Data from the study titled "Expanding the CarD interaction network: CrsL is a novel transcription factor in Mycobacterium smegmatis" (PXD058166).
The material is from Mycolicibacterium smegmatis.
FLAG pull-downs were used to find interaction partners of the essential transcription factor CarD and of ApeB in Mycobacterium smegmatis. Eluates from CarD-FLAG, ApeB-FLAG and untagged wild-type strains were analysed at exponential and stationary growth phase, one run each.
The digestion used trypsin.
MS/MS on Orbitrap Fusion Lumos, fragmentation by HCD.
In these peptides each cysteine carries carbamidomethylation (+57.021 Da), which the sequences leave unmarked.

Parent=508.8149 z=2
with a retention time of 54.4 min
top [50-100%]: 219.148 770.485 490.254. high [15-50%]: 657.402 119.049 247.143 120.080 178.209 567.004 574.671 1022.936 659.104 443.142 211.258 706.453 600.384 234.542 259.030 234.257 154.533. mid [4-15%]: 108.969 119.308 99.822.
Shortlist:
#1 FVLGALAGLR 90%
Elemental formula: C48H81N13O11; Error: -2.6 ppm; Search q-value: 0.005; Precursor neutral mass: 1015.615 Da
Ions assigned: 120.08 (immonium F), 219.15 (a(2)), 247.14 (b(2)), 600.38 (y(6)), 657.40 (y(7)), 770.49 (y(8))